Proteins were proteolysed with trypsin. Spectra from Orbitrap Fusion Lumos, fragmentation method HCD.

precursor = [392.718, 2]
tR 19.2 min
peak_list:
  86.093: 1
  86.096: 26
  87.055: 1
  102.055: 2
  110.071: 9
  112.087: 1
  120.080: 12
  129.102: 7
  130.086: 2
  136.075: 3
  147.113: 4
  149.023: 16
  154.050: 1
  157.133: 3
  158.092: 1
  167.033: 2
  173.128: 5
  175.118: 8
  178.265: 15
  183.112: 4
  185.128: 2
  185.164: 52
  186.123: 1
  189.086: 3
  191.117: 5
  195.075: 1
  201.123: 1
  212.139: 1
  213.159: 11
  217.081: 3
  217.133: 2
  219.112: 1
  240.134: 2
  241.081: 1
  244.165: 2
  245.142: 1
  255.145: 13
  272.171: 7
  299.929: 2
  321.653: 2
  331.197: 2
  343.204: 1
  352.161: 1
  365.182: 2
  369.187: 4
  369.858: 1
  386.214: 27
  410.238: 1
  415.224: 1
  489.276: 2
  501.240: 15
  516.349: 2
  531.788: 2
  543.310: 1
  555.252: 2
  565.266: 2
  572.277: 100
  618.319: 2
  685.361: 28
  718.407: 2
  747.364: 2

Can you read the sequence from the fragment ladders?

Given a precursor m/z of 392.718 and a charge of 2+, the neutral mass equals 783.421 Da.

y fragments, read from the C-terminus, starting with one water and one proton (19.018):
y1 175.118: +156.100 = R
y2 272.171: +97.053 = P
y3 386.214: +114.043 = N
y4 501.240: +115.026 = D
y5 572.277: +71.037 = A
y6 685.361: +113.084 = L/I
From: last y ion; to: whole peptide (MH+); difference: 99.07 = V

VLADNPR is the matched peptide, and its calculated mass is 783.424 Da. Note that the steps do not separate L from I.

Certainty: confident
Labelled peaks:
- y1, 175.118
- y2, 272.171
- y3, 386.214
- y4, 501.240
- y5, 572.277
- y6, 685.361
- b2, 213.159
- y1-17, 158.092
- y2-17, 255.145
- y3-17, 369.187
- y5-17, 555.252
- a2, 185.164
- int. LA-28, 157.133
- int. LA, 185.128
- imm L/I, 86.096
- imm N, 87.055
- imm R-17, 112.087